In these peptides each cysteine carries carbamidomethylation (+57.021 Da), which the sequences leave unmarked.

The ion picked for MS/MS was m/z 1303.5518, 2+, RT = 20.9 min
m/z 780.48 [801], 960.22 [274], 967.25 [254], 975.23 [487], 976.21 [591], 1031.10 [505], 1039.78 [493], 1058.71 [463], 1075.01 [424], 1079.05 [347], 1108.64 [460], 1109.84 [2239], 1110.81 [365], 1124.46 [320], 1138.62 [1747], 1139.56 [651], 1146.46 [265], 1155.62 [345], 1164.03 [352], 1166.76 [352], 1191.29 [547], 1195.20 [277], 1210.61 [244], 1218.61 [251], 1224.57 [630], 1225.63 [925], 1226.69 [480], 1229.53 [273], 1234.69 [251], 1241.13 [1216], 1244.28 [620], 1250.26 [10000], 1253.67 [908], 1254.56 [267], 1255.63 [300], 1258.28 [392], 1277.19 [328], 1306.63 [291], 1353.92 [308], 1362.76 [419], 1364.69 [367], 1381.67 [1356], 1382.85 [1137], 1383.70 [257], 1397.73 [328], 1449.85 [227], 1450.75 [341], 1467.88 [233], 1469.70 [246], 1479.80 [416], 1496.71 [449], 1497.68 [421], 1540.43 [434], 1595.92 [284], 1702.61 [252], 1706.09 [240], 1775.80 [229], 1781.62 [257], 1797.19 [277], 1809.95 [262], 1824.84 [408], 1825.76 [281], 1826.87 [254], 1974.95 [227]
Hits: no peptide assigned

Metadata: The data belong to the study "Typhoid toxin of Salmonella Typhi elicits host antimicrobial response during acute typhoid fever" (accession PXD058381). The biological material was derived from Homo sapiens. Plasma immunodepleted of 14 abundant proteins (MARS-14), acetone precipitated, S-Trap trypsin digestion; nanoLC (125 min gradient, C18) on Orbitrap Elite, label-free quantification with MaxQuant. Protease for the digest: trypsin. Tandem mass spectra were obtained on LTQ Orbitrap Elite by means of CID fragmentation. Fragment masses are of low resolution, good to about 0.5 m/z.